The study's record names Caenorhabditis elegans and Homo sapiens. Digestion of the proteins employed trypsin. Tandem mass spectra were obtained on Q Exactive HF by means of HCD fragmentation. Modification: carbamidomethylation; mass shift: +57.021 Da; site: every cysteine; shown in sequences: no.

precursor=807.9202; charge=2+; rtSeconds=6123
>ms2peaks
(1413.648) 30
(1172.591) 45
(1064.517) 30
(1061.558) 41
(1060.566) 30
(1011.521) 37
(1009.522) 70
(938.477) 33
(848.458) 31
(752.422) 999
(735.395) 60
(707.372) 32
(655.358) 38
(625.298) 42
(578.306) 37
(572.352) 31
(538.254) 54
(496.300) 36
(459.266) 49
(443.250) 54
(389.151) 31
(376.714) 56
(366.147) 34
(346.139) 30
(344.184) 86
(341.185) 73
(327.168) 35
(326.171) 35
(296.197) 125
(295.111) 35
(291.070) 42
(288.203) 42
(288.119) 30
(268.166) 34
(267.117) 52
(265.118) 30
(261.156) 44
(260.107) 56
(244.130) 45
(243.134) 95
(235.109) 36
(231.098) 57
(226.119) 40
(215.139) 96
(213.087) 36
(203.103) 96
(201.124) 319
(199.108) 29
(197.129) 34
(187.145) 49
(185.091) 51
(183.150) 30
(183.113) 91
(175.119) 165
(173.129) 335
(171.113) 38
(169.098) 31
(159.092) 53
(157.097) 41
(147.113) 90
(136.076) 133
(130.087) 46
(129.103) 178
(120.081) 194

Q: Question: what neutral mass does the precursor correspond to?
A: 1613.826 Da, from (m/z − 1.00728) × 2.

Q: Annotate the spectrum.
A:
175.119 → y1
752.422 → y6
938.477 → y8
1009.522 → y9
1172.591 → y10
201.124 → b2
443.250 → b4
735.395 → y6-NH3
183.113 → b2-H2O
296.197 → b3-H2O
173.129 → a2
185.091 → int DP-CO
187.145 → int TL-CO
197.129 → int TL-H2O
213.087 → int DP
215.139 → int TL
235.109 → int YA
243.134 → int LE
326.171 → int TLE-H2O
344.184 → int TLE
578.306 → int PPHFV
120.081 → F immonium
136.076 → Y immonium

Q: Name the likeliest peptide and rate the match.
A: VTLEYAADPPHFVR [0.99]